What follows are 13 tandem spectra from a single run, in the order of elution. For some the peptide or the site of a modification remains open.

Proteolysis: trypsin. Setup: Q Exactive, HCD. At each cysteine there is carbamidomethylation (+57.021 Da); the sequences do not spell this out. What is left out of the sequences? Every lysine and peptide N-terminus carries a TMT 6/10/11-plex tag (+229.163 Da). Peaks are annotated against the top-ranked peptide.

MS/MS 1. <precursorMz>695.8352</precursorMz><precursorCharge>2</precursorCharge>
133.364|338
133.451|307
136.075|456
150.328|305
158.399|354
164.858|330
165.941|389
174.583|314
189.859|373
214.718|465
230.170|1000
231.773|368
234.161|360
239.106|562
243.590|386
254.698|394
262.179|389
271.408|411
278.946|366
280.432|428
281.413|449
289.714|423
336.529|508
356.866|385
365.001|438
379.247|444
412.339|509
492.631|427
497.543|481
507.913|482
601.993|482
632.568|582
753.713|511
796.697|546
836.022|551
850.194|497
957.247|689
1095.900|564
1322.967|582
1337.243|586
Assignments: none made
Hits: no peptide assigned
Neutral mass: 1389.656 Da

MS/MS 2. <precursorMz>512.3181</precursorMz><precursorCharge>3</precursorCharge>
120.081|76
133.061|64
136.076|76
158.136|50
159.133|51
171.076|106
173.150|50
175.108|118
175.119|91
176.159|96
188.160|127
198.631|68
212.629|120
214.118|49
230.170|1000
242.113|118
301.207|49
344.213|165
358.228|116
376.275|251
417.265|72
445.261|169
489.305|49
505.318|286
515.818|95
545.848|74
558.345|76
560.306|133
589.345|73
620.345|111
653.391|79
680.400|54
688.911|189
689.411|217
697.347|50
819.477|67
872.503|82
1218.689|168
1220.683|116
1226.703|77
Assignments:
y1: 376.275
y2: 505.318
y3: 620.345
y4^2: 489.305
y5^2: 545.848
b1: 344.213
b2: 445.261
b3: 558.345
b5^2: 515.818
a2: 417.265
tag ion: 230.170
Hits:
  NTIKDEK (strong)
PTMs: only the fixed ones
Error: -0.7 ppm
Explained intensity: 46%
Neutral mass: 1533.932 Da
Residues whose order the peaks leave open: none

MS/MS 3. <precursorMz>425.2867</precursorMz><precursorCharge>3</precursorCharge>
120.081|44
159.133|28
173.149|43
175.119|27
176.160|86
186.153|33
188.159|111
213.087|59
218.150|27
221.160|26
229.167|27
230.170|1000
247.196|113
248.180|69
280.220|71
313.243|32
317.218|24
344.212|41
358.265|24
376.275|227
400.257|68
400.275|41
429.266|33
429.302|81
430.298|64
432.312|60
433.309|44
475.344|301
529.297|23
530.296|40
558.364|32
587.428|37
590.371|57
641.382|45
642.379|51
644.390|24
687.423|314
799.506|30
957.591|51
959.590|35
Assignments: none made
Hits: unassigned
Neutral mass: 1272.838 Da

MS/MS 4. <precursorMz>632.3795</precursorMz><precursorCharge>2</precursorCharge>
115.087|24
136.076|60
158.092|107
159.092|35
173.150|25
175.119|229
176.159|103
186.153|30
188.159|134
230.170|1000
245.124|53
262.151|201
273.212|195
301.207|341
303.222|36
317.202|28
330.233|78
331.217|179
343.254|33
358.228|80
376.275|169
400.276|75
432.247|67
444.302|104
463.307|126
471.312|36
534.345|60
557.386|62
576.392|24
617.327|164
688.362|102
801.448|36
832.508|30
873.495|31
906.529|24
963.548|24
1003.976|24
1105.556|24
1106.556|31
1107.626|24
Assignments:
y1: 376.275
y2: 463.307
y3: 576.392
y6: 832.508
y7: 963.548
b1: 301.207
b2: 432.247
b4: 617.327
b5: 688.362
b6: 801.448
a1: 273.212
tag ion: 230.170
Hits:
  AMGQAISK (strong)
PTMs: only the fixed ones
Error: +1.7 ppm
Explained intensity: 54%
Neutral mass: 1262.744 Da
Residues whose order the peaks leave open: G3-Q4

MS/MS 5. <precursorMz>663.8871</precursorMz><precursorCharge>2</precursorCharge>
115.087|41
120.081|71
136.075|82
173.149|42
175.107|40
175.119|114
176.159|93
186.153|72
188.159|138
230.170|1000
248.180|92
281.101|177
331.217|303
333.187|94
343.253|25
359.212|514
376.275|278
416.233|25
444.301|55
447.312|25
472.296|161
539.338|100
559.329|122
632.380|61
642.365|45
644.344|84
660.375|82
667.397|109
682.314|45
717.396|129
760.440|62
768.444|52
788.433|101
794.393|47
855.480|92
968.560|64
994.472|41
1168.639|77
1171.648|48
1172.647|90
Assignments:
y1: 376.275
y2: 447.312
y4: 667.397
y5: 768.444
y7: 968.560
b1: 359.212
b3: 559.329
b4: 660.375
b5: 717.396
b4-H2O: 642.365
a1: 331.217
a4: 632.380
Imm-Y: 136.075
tag ion: 230.170
Hits:
  ESLTGYAK (moderate)
  ELSTGYAK (very weak)
Neutral mass: 1325.760 Da

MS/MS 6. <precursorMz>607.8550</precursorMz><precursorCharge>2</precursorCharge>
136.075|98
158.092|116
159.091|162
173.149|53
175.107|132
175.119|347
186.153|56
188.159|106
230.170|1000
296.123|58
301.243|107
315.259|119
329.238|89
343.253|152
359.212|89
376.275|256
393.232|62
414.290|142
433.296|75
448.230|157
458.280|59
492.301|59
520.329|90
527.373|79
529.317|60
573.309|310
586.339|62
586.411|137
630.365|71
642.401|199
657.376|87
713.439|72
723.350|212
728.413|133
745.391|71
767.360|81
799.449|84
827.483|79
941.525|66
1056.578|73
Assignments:
y1: 175.119
y5: 573.309
b1: 343.253
b2: 414.290
b3: 527.373
b4: 642.401
b5: 713.439
b6: 827.483
b7: 941.525
y1-NH3: 158.092
a1: 315.259
tag ion: 230.170
Hits:
  LALDANNVR (very strong)
PTMs: only the fixed ones
Error: -2.2 ppm
Explained intensity: 49%
Neutral mass: 1213.695 Da
Residues whose order the peaks leave open: none

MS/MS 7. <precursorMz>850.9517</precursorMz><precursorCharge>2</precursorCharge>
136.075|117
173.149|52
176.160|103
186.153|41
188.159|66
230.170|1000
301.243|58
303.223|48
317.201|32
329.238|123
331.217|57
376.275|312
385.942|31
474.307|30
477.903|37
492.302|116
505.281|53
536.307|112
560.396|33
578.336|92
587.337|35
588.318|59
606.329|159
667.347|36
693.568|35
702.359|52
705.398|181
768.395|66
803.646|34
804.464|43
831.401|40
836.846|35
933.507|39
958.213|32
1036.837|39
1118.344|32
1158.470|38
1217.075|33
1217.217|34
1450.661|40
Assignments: none made
Hits: unknown
Neutral mass: 1699.889 Da

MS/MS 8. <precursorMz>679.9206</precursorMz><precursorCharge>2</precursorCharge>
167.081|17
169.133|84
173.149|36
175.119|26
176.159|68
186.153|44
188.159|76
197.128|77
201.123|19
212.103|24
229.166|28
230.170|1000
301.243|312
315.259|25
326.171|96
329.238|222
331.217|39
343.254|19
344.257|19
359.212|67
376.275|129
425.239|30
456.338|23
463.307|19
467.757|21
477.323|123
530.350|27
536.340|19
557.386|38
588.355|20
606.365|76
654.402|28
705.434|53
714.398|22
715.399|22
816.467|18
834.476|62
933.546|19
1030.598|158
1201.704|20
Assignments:
y1: 376.275
y2: 463.307
y4: 705.434
y5: 834.476
y6: 933.546
y7: 1030.598
b1: 329.238
b4: 654.402
y5-H2O: 816.467
a1: 301.243
internal PVE: 326.171
tag ion: 230.170
Hits:
  VPVEELSK (strong)
PTMs: only the fixed ones
Error: +3.2 ppm
Explained intensity: 66%
Neutral mass: 1357.827 Da
Residues whose order the peaks leave open: E5-L6

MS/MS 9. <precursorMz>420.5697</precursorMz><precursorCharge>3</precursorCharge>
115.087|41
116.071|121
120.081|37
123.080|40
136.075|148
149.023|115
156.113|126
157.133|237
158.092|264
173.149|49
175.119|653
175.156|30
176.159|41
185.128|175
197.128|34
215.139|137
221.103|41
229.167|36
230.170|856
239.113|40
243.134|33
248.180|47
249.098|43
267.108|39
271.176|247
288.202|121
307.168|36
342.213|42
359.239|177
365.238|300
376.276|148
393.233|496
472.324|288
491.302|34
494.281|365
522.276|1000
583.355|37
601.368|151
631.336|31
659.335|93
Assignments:
y1: 175.119
y2: 288.202
y3: 359.239
y4: 472.324
y5: 601.368
b1: 393.233
b2: 522.276
b3: 659.335
y1-NH3: 158.092
y2-NH3: 271.176
y3-NH3: 342.213
y5-H2O: 583.355
a1: 365.238
a2: 494.281
a3: 631.336
internal LA-CO: 157.133
internal LA: 185.128
internal EL-CO: 215.139
internal EH-CO: 239.113
internal EL: 243.134
internal EH-H2O: 249.098
internal EH: 267.108
Imm-Y: 136.075
tag ion: 230.170
Hits:
  YEHELALR (very strong)
PTMs: only the fixed ones
Error: -0.0 ppm
Explained intensity: 86%
From protein: Keratin, type I cytoskeletal 16 (KRT16, P08779)
Neutral mass: 1258.687 Da
Residues whose order the peaks leave open: none

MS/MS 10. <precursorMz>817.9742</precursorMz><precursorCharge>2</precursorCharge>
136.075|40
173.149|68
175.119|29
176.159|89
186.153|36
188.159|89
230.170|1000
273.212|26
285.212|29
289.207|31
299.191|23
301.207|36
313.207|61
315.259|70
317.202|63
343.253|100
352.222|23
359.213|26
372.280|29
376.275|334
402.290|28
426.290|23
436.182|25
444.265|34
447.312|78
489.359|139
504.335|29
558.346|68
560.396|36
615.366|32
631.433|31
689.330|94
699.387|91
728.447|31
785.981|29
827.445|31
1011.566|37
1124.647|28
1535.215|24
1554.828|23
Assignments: none made
Hits: unassigned
Neutral mass: 1633.934 Da

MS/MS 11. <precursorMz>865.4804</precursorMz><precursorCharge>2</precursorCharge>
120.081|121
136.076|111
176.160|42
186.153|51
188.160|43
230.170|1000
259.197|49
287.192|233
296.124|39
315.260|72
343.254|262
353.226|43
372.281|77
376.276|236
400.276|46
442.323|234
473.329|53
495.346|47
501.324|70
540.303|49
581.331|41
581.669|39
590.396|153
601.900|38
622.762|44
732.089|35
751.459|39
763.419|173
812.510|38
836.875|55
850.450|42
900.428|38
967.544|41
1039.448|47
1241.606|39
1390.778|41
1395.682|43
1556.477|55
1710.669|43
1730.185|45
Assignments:
y1: 376.276
y7: 967.544
b1: 287.192
b2: 400.276
b3: 501.324
b5: 763.419
b6: 850.450
b10: 1241.606
a1: 259.197
a2: 372.281
a3: 473.329
Imm-F: 120.081
Imm-Y: 136.076
tag ion: 230.170
Hits:
  GLTFDSGGYNIK (strong)
PTMs: only the fixed ones
Error: +0.6 ppm
Explained intensity: 58%
Neutral mass: 1728.946 Da
Residues whose order the peaks leave open: F4-D5, G7-N10

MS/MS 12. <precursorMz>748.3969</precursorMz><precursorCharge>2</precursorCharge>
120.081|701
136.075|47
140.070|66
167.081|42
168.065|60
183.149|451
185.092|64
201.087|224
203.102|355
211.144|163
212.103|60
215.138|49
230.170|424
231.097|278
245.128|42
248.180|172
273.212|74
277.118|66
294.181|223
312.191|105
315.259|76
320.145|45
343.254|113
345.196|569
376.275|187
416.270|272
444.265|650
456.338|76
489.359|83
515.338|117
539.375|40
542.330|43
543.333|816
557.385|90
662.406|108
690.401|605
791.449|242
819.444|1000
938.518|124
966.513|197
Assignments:
y3: 320.145
b1: 345.196
b2: 444.265
b3: 543.333
b4: 690.401
b5: 819.444
b6: 966.513
y2-H2O: 201.087
a2: 416.270
a3: 515.338
a4: 662.406
a5: 791.449
a6: 938.518
internal PI-CO: 183.149
internal TE-CO: 203.102
internal PI: 211.144
internal IT: 215.138
internal TE: 231.097
internal FP: 245.128
internal FE: 277.118
internal PIT-H2O: 294.181
internal PIT: 312.191
Imm-F: 120.081
tag ion: 230.170
Hits:
  DVVFEFPITEA (strong)
PTMs: only the fixed ones
Error: -1.1 ppm
Explained intensity: 86%
Neutral mass: 1494.779 Da
Residues whose order the peaks leave open: P7-I8, T9-A11

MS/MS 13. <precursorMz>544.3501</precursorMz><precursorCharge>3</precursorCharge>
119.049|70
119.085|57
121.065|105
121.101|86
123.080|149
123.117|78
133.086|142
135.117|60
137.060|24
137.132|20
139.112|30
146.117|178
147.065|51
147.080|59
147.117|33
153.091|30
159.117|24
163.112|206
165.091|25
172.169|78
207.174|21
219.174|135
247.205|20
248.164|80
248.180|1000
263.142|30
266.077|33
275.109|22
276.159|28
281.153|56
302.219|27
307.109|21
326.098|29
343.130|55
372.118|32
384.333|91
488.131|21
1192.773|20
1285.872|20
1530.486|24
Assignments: none made
Hits: no peptide assigned
Neutral mass: 1630.028 Da